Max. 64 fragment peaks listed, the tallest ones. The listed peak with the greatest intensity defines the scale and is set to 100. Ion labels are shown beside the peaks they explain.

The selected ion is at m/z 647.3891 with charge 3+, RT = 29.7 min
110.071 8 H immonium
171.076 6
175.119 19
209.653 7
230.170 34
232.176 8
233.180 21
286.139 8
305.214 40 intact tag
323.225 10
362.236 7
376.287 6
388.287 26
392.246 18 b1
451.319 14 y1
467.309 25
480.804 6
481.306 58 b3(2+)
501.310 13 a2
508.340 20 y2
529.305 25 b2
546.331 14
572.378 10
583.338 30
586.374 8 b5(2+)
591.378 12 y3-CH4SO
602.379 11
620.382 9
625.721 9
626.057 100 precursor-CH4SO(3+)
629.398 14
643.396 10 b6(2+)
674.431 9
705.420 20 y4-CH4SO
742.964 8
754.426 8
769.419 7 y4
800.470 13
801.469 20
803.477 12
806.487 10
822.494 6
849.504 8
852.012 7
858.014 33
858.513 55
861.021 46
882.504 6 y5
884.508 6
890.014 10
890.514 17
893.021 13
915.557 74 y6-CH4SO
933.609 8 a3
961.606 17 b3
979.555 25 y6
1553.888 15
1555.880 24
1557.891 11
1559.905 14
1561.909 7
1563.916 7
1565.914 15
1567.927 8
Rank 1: [+304.2071]-SHK[+304.2071]PLNM[+15.9949]GK[+304.2071] - 99%
Modifications: a TMTpro tag on the N-terminus, a TMTpro tag on K3, oxidation on M7 and a TMTpro tag on K9; Precursor error: -2.1 ppm

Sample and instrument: The specimen is from Homo sapiens. The proteins underwent trypsin digestion. Note that the data were acquired on Orbitrap Exploris 480 with HCD fragmentation.